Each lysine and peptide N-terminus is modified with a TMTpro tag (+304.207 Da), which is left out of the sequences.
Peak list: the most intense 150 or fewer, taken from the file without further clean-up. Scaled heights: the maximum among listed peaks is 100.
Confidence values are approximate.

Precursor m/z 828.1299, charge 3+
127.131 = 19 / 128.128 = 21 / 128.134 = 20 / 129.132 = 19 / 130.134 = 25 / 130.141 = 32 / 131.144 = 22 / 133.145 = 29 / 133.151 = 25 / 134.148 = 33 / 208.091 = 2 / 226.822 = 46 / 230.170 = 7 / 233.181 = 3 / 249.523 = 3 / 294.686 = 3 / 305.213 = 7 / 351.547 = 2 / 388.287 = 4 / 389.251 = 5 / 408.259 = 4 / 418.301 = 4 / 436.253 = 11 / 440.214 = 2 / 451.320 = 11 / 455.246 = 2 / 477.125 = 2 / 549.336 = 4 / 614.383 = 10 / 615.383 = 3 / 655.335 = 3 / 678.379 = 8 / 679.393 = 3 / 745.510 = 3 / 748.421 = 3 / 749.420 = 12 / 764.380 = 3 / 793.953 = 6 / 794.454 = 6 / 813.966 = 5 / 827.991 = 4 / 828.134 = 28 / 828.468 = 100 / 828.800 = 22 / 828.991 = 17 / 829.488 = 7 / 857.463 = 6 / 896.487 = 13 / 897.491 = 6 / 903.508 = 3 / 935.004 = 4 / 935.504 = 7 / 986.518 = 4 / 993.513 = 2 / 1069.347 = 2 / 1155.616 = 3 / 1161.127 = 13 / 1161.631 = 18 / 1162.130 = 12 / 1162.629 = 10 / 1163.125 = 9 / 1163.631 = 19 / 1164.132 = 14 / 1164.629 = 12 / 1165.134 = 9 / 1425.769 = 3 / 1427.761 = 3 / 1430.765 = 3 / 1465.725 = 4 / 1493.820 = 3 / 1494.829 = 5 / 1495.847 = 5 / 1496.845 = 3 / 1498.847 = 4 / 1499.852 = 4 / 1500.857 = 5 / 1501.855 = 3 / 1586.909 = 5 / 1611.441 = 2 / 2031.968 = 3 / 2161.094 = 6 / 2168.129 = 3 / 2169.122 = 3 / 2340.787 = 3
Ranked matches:
1. MIEAFPAKEGADYK 0.99
Molecular formula: C95[13C]21H183N19[15N]6O31S | Monoisotopic mass: 2481.3759 Da | Mass error: -3.2 ppm | Bond coverage: 9 of 13 | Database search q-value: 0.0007 | Source protein: Pmm protein (pmm, Q6MRQ8) | Residues: 388-401 | Measured neutral mass: 2481.368 Da | Residues the ladder does not order: P6-K8, G10-D12
Peak assignments:
ion	m/z
reporter	127.131
reporter	128.128
reporter	128.134
reporter	129.132
reporter	130.134
reporter	130.141
reporter	131.144
reporter	133.145
reporter	133.151
reporter	134.148
tag ion	305.213
a1+	408.259
b1+	436.253
y1+	451.320
b2+	549.336
y2+	614.383
y2+ isotope	615.383
b3+	678.379
b4+	749.420
y9++	793.953
y9++ isotope	794.454
p+++	828.134
y5+	857.463
b5+	896.487
b5+ isotope	897.491
b12++	935.004
b12++ isotope	935.504
y6+	986.518
y9+	1586.909

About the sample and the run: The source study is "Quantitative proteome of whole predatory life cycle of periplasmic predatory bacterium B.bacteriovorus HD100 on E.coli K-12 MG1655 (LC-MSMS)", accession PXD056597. Origin (species): Bdellovibrio bacteriovorus HD100. The sample: strain: HD100 and K-12 MG1655; material: cell pellet; genotype: wild type; medium: Ca/HEPES buffer. Digestion: trypsin. Measurements were performed with Orbitrap Fusion Lumos as the instrument.